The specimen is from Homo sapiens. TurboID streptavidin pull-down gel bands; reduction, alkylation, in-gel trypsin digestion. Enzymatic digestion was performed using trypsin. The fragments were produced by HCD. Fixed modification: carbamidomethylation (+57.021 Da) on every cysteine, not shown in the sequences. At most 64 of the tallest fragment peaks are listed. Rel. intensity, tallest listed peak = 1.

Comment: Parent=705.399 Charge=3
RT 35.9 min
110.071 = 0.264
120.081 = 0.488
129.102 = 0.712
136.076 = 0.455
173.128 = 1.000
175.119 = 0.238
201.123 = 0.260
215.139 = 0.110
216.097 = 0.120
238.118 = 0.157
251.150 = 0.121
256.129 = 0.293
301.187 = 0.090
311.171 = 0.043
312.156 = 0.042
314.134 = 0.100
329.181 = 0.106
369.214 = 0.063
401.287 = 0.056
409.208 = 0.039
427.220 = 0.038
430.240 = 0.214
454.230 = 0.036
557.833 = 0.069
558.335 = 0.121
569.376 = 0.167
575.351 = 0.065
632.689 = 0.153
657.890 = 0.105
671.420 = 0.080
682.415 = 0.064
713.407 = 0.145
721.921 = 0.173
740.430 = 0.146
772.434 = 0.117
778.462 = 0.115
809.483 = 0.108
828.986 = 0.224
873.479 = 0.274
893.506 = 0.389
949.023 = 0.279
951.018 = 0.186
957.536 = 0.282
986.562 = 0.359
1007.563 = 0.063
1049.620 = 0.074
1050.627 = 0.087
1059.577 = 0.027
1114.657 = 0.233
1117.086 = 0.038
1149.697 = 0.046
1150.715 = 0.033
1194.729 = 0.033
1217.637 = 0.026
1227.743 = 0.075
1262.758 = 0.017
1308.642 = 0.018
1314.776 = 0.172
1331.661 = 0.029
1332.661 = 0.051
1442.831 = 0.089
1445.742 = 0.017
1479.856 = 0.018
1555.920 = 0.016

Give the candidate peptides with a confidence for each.
SLQETIQSLKLTNQELLR
Confidence in the match: 0.99

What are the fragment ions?
| m/z | ion |
|---|---|
| 173.128 | a2+ |
| 175.119 | y1+ |
| 201.123 | b2+ |
| 215.139 | TI internal |
| 216.097 | QS internal |
| 301.187 | a3+ |
| 311.171 | b3-H2O+ |
| 312.156 | b3-NH3+ |
| 329.181 | b3+ |
| 401.287 | y3+ |
| 557.833 | y9++ |
| 657.890 | y11++ |
| 713.407 | y12-NH3++ |
| 721.921 | y12++ |
| 772.434 | y6+ |
| 778.462 | y13++ |
| 828.986 | y14++ |
| 873.479 | y7+ |
| 893.506 | y15++ |
| 949.023 | y16-NH3++ |
| 957.536 | y16++ |
| 986.562 | y8+ |
| 1114.657 | y9+ |
| 1227.743 | y10+ |
| 1314.776 | y11+ |
| 1442.831 | y12+ |
| 1555.920 | y13+ |

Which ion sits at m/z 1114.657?
m/z 1114.657 is y9+: the last 9 residues (KLTNQELLR), charge 1+.

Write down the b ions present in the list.
b2 and b3.